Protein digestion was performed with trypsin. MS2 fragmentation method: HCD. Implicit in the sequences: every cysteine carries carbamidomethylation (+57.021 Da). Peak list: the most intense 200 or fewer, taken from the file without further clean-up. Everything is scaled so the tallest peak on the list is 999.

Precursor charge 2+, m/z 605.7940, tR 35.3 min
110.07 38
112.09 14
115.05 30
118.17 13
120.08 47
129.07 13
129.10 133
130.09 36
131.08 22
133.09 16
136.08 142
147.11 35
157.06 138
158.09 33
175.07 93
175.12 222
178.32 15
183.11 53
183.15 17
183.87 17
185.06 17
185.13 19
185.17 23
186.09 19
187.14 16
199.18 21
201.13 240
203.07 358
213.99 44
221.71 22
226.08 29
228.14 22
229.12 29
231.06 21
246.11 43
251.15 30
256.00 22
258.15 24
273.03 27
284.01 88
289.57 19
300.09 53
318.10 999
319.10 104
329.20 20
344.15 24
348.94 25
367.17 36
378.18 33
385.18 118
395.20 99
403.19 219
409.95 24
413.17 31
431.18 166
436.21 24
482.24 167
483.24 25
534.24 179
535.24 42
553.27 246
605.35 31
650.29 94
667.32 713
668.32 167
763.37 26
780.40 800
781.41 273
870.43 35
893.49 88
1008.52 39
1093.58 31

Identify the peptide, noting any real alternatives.
SDDIINASGYR (secure, 99%)

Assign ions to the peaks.
immonium R-NH3 (112.09); immonium Y (136.08); y1-NH3 (158.09); a2 (175.07); y1 (175.12); b2-H2O (185.06); int(NA) (186.09); int(DI-CO) (201.13); b2 (203.07); int(IN) (228.14); int(DI) (229.12); int(DD) (231.06); b3-H2O (300.09); b3 (318.10); b3 13C (319.10); y3-NH3 (378.18); y3 (395.20); a4 (403.19); b4-H2O (413.17); b4 (431.18); y4 (482.24); y5 (553.27); y6-NH3 (650.29); y6 (667.32); y6 13C (668.32); y7-NH3 (763.37); y7 (780.40); y7 13C (781.41); y8 (893.49); y9 (1008.52)

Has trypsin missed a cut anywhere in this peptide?
Missed cleavages: none.

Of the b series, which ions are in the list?
b2, b3 and b4.